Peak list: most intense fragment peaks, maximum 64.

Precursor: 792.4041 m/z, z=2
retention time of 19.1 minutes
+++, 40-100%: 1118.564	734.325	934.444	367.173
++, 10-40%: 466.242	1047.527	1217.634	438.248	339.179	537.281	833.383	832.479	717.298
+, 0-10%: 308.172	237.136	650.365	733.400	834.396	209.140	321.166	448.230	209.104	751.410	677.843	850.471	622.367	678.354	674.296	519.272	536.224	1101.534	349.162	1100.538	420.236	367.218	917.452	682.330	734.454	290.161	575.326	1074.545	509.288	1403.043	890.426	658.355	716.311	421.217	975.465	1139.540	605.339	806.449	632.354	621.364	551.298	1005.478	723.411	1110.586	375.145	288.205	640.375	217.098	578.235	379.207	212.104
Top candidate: GTAHVALTVPTGSC[+57.0215]GR
Match probability: 0.99
Formula: C65H110N22O22S | Mass error: +3.2 ppm | Bonds covered: 8 of 15 | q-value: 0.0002 | Protein: Chymotrypsin-C-like (LOC113512770, A0ABM3MEE9) | Species: Galleria mellonella | Precursor neutral mass: 1582.794 Da | Order taken from the database: G1-A3, P10-T11, G12-R16
Fragment matches: y11 1118.564 | y7 734.325 | y9 934.444 | b4 367.173 | b5 466.242 | y10 1047.527 | y12 1217.634 | a5 438.248 | a4 339.179 | b6 537.281 | b9-H2O 832.479 | y7-NH3 717.298 | AHV internal 308.172 | HV internal 237.136 | b7 650.365 | b8-H2O 733.400 | HV-CO internal 209.140 | b5-H2O 448.230 | AH internal 209.104 | b8 751.410 | y13(2+) 677.843 | b9 850.471 | a7 622.367 | b6-H2O 519.272 | y5 536.224 | y11-NH3 1101.534 | b4-H2O 349.162 | a6 509.288 | y7-H2O 716.311 | b7-H2O 632.354 | a8 723.411 | y3-NH3 375.145 | AHVA internal 379.207 | b3-H2O 212.104

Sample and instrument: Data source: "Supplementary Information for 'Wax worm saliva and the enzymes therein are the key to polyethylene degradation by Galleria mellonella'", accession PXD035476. Organism of origin: Galleria mellonella. Sample conditions: material: saliva; time: larva; medium: beeswax. Enzyme used for proteolysis: trypsin. The instrument was Q Exactive HF.